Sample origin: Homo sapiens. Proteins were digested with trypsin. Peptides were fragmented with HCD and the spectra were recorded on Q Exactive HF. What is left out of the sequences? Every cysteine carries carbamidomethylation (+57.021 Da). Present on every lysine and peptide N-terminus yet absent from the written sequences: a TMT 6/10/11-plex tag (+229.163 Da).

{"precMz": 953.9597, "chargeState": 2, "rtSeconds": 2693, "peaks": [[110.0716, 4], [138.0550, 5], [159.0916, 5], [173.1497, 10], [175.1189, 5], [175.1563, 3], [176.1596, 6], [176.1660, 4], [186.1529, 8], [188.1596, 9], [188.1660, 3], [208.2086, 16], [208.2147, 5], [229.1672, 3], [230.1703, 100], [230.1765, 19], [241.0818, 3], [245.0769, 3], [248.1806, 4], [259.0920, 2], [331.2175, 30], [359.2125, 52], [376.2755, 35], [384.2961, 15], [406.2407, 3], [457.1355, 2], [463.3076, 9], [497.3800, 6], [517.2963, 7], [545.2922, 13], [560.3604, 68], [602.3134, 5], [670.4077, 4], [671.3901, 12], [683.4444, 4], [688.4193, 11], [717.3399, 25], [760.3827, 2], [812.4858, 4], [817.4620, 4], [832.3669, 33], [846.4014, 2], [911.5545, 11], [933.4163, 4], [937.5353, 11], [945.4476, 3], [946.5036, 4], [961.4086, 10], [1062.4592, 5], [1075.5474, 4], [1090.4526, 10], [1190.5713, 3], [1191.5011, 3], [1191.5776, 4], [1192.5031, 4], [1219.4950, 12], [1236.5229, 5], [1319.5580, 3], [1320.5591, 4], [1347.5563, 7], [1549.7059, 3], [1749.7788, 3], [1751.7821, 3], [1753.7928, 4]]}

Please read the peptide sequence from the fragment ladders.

Neutral precursor mass: 1905.905 Da, from m/z 953.9597 at charge 2+.

From a start of water plus a proton (19.018), the y ions read from the C-terminal end:
y1 376.2755: +357.2577 = K(+229.16)
y2 463.3076: +87.0321 = S
y3 560.3604: +97.0528 = P
y4 688.4193: +128.0589 = Q
y5 817.4620: +129.0427 = E
y6 946.5036: +129.0416 = E
y7 1075.5474: +129.0438 = E
y8 1190.5713: +115.0239 = D
MH+ - last y ion: 716.34 = residues left unassigned

b ions: N-terminus first, starting mass one proton (1.007):
b1 359.2125: +358.2052 = E with the terminal +229.16
b2 545.2922: +186.0797 = W
b3 602.3134: +57.0212 = G
b4 717.3399: +115.0265 = D
b5 832.3669: +115.0270 = D
b6 961.4086: +129.0417 = E
b7 1090.4526: +129.0440 = E
b8 1219.4950: +129.0424 = E
b9 1347.5563: +128.0613 = Q
The gap from the last b ion to the whole peptide (MH+, less water) is 541.35, which corresponds to residues left unassigned

Spectrum assigned to EWGDDEEEQPSK (calc. 1905.900 Da).

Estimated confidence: 99%
What each peak is:
ion	m/z
tag ion	230.1703
y3	560.3604
b1	359.2125
y1	376.2755
b5	832.3669
a1	331.2175
b4	717.3399
b2	545.2922
b8	1219.4950
y4-NH3	671.3901
y4	688.4193
b7	1090.4526
b6	961.4086
y2	463.3076
b9	1347.5563
a2	517.2963
b3	602.3134
a7	1062.4592
immonium W	159.0916
y5	817.4620
a6	933.4163
y7	1075.5474
a9 M+1	1320.5591
a8 M+1	1192.5031
y4-H2O	670.4077
y6	946.5036
y8 M+1	1191.5776
int. DE	245.0769
a9	1319.5580
prec-NH3^2+	945.4476
int. EE-H2O	241.0818
a8	1191.5011
y8	1190.5713
int. EE	259.0920